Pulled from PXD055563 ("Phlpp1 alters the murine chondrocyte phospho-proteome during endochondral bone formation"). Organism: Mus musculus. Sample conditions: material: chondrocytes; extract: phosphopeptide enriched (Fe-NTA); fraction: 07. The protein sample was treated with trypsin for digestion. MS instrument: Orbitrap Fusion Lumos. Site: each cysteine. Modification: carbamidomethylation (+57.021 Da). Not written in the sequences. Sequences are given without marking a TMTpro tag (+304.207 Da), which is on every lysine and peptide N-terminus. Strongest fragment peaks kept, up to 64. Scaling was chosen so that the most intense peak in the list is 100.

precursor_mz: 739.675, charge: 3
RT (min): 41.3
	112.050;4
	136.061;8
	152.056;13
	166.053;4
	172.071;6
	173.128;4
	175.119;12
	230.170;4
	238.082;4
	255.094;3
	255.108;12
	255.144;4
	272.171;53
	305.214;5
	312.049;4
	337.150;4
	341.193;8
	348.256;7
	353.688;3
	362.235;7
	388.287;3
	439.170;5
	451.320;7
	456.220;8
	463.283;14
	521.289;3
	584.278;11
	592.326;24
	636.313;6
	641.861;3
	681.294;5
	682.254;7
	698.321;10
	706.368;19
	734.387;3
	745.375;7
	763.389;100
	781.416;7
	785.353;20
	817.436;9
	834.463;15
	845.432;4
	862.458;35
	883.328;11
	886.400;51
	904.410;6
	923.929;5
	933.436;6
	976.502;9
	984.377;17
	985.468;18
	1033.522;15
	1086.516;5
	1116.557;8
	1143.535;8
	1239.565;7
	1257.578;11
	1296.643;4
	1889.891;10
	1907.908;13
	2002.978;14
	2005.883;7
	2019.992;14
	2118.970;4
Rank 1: GTENGVNGTVTSNGADS[Phospho]PR, 99%
Elemental formula: C79[13C]7H143N26[15N]2O38P; Explained intensity: 72%; Source protein: Translocating chain-associated membrane protein 1 (Tram1, Q91V04); Protein's organism: Mus musculus; Precursor neutral mass: 2216.003 Da; Stretches of unproven order: T9-V10, S12-N13, G14-D16
Explained peaks: b5 763.39, y2 272.17, y9-H3PO4 886.40, b6 862.46, b3 592.33, y8-H3PO4 785.35, b4 706.37, y10-H3PO4 985.47, y9 984.38, a6 834.46, b8 1033.52, b2 463.28, y1 175.12, y13-H3PO4 1257.58, y6-H3PO4 584.28, y8 883.33, y7-H3PO4 698.32, b7 976.50, y3-H3PO4 341.19, y4-H3PO4 456.22, b9-H2O 1116.56, y12-H3PO4 1143.54, b1 362.24, b5-H2O 745.38, y6 682.25, int(NG) 172.07, tag ion 305.21, y11-H3PO4 1086.52, y3 439.17, b6-NH3 845.43, y2-NH3 255.14